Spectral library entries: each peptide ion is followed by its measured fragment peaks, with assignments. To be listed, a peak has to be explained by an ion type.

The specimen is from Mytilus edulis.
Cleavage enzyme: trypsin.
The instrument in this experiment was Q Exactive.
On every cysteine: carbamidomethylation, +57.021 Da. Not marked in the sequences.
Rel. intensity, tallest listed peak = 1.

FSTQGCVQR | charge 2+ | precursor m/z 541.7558
84.04=0.29 immonium Q-NH3|101.07=0.18 immonium Q|120.08=1.00 immonium F|158.09=0.03 y1-NH3|171.08=0.05 int ST-H2O|
175.12=0.24 y1|189.09=0.04 int ST|207.11=0.26 a2|212.10=0.06 int TQ-H2O|217.10=0.09 b2-H2O|
230.11=0.10 int TQ|235.11=0.08 b2|286.15=0.07 y2-NH3|303.18=0.08 y2|318.14=0.06 b3-H2O|
402.25=0.10 y3|415.70=0.05 y7-H2O++|562.28=0.14 y4|619.30=0.77 y5|730.33=0.16 y6-NH3|
747.36=0.35 y6|848.40=0.31 y7|917.42=0.04 y8-H2O|935.44=0.24 y8
Est. probability: 99%

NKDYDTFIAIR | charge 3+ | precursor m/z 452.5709
120.08=1.00 immonium F|136.08=0.12 immonium Y|157.13=0.12 int IA-CO|158.09=0.10 y1-NH3|175.12=0.38 y1|
185.13=0.10 int IA|226.12=0.07 b2-NH3|233.16=0.07 int FI-CO|243.15=0.05 b2|251.10=0.04 int DY-CO|
261.16=0.04 int FI|271.18=0.10 y2-NH3|279.10=0.03 int DY|288.20=0.11 y2|342.21=0.06 y3-NH3|
358.17=0.07 b3|359.24=0.71 y3|455.30=0.03 y4-NH3|472.32=0.68 y4|495.17=0.04 int DYDT|
521.24=0.04 b4|619.39=0.17 y5|636.26=0.09 b5|719.30=0.06 b6-H2O|720.44=0.03 y6|
737.31=0.08 b6|884.37=0.03 b7
Est. probability: 98%